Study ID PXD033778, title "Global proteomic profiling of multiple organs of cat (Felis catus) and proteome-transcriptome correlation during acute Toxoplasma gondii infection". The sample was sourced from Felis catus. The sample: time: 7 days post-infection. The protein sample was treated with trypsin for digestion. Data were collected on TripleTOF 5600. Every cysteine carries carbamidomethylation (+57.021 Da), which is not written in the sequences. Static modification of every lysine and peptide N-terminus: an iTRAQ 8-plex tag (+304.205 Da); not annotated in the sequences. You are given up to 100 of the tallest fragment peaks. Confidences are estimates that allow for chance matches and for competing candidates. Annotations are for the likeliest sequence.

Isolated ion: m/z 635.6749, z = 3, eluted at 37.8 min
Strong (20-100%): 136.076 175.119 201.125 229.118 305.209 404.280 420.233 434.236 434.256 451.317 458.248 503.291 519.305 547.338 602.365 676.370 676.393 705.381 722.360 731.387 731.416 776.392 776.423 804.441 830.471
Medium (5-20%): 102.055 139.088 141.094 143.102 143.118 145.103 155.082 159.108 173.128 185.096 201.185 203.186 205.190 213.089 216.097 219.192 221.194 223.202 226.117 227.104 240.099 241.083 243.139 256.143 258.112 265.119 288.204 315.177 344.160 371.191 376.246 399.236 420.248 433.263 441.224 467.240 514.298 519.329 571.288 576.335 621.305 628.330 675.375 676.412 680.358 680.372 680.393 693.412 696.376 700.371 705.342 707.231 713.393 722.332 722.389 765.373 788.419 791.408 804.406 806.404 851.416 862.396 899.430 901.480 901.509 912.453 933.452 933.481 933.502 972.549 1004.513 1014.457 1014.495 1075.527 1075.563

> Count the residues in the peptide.
14 amino acid residues.

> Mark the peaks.
102.055: imm. E | 175.119: y1 | 288.204: y2 | 371.191: internal IEQ | 399.236: y3-17 | 434.256: b1 | 503.291: y4 | 547.338: b2 | 602.365: y5 | 676.370: b3 | 713.393: y6-18 | 731.416: y6 | 804.441: b4 | 830.471: y7 | 901.509: y8 | 933.481: b5 | 972.549: y9 | 1004.513: b6 | 1075.563: b7

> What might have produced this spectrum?
1) EIEQEAAVEVSQLR - 0.99

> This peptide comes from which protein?
Cytochrome b-c1 complex subunit Rieske, mitochondrial (UQCRFS1, A0ABI7W692), residues 183 to 196.

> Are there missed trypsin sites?
None were missed.

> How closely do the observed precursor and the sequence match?
Expected m/z 635.6792; deviation -6.8 ppm.